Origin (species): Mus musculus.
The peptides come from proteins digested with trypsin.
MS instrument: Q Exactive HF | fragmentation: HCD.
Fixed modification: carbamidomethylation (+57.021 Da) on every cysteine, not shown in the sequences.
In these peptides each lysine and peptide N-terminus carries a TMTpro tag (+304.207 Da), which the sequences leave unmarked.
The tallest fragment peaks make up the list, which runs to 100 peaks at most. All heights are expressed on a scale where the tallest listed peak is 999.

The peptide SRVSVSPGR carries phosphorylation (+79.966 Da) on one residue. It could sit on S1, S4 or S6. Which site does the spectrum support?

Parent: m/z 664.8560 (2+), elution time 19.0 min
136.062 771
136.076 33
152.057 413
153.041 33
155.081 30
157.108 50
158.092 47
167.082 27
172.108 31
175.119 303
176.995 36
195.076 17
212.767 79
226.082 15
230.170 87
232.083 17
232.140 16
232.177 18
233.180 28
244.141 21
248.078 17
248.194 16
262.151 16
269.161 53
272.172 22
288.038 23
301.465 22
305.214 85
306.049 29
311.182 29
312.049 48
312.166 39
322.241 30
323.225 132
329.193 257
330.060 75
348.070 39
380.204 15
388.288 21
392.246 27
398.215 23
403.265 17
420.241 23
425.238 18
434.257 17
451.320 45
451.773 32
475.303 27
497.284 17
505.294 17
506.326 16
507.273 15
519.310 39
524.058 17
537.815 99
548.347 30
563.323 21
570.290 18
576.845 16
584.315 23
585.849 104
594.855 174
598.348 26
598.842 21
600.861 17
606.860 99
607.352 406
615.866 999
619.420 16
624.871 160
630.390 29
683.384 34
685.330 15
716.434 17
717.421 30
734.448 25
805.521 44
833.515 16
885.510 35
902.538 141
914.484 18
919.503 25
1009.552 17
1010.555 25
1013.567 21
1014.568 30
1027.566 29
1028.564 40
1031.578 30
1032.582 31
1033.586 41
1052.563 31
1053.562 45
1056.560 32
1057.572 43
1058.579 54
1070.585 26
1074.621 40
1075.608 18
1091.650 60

Supporting ion data: b4 at 734.448 and b5 at 833.515. Fit: S6, not S4. When tested against b1 at 392.246, b2 at 548.347 and b4 at 734.448, the placement at S6 holds and the placement at S1 does not. The position is S6, as in SRVSVS[Phospho]PGR.

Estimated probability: 99%
Fragment matches: 157.108 -> y1-H2O, 158.092 -> y1-NH3, 175.119 -> y1, 232.140 -> y2, 305.214 -> tag ion, 311.182 -> y3-H2O, 312.166 -> y3-NH3, 329.193 -> y3, 392.246 -> b1, 398.215 -> y4-H3PO4, 420.241 -> y8-H3PO4++, 451.773 -> b6-H3PO4++, 497.284 -> y5-H3PO4, 548.347 -> b2, 584.315 -> y6-H3PO4, 615.866 -> parent-H3PO4++, 619.420 -> a3, 630.390 -> b3-NH3, 683.384 -> y7-H3PO4, 716.434 -> b4-H2O, 717.421 -> b4-NH3, 734.448 -> b4, 805.521 -> a5, 833.515 -> b5, 902.538 -> b6-H3PO4